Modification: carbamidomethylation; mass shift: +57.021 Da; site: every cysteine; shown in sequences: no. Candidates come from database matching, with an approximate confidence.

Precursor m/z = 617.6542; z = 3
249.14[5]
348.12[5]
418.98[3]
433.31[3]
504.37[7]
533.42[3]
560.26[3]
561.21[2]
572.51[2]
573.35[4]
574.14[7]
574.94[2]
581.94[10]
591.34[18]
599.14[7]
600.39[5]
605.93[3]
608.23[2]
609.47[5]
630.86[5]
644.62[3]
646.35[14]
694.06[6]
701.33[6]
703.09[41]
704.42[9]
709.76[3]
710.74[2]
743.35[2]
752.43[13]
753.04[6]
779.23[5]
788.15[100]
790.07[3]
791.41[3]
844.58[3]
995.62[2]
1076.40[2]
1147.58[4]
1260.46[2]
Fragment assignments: 249.14 [a2]; 348.12 [b3]; 433.31 [y3]; 504.37 [y4]; 560.26 [b5]; 581.94 [y11++]; 591.34 [y5]; 630.86 [b12++]; 646.35 [y12++]; 703.09 [y13++]; 704.42 [y6]; 752.43 [y14++]; 788.15 [y15++]; 844.58 [y16++]; 1076.40 [b10]; 1147.58 [b11]
Ranking: {"YLAVIESDKGALSAEER": "99%"}
Chemical formula: C80H131N21O29 | Order not shown by the fragments: S7-G10, E15-R17

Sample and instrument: Species: Oryza sativa. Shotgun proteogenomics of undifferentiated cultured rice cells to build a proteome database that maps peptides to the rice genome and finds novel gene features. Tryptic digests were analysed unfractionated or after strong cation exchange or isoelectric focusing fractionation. Sample conditions: material: undifferentiated cultured cells; extract: tryptic digest. The peptides come from proteins digested with trypsin. These spectra were measured on LTQ Orbitrap. The fragment scans are low resolution (about ±0.5 m/z).